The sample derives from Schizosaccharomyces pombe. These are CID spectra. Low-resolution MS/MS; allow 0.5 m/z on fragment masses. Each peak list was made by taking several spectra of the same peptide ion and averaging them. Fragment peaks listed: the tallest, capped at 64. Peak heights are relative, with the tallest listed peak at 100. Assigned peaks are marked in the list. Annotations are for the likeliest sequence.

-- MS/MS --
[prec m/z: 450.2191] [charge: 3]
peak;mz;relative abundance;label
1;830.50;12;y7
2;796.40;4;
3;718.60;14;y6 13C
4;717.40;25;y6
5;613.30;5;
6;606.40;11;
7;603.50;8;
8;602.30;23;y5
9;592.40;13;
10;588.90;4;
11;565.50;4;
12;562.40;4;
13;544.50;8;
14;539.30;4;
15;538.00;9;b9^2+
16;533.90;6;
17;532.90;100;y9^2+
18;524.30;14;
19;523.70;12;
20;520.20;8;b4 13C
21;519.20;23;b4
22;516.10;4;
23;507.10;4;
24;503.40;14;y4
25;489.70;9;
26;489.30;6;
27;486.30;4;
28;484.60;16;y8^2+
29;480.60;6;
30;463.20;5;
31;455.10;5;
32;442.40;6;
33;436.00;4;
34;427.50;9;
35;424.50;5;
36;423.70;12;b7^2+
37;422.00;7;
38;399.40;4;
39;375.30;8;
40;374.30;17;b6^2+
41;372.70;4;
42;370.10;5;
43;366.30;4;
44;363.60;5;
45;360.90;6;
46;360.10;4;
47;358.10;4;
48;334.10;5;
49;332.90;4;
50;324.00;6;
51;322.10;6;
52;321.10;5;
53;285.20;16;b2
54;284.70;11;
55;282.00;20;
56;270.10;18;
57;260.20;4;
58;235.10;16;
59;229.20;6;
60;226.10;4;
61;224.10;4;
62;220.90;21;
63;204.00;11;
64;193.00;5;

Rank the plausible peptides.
{"M(ox)HPHLDVNNQK": "confident"}

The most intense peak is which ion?
At m/z 532.90 the ion is y9^2+, which denotes the last 9 residues (PHLDVNNQK), charge 2+.

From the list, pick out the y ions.
y4, y5, y6, y7, y8 and y9.